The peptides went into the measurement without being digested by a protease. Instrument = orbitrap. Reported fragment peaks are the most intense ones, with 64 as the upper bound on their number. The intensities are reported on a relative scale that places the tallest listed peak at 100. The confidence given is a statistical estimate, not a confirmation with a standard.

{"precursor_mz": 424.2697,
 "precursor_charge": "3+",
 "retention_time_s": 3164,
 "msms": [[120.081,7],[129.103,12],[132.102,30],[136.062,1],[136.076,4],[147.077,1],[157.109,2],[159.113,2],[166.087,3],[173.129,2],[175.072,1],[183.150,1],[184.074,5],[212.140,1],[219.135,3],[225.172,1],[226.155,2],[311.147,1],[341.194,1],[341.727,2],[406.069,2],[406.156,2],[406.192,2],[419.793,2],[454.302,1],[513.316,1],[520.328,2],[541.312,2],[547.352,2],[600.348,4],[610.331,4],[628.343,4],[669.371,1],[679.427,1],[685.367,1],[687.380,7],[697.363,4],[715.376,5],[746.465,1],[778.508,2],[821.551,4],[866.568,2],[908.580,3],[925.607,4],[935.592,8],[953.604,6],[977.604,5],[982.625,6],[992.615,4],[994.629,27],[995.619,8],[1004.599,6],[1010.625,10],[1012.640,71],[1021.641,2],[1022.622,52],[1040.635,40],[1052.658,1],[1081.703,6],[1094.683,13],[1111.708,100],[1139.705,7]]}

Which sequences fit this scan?
#1 RLQKRLASSVL 0.99

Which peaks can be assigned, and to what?
a10 1111.708; a9 1012.640; b9-18 1022.622; b9 1040.635; y1 132.102; b8-18 935.592; b10 1139.705; b8 953.604; a8 925.607; b7 866.568; b6-17 778.508; b5^2+ 341.727

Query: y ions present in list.
y1.

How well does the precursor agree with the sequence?
With a calculated m/z of 424.2700, the error comes to -0.7 ppm.

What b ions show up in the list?
b5, b7, b8, b9 and b10.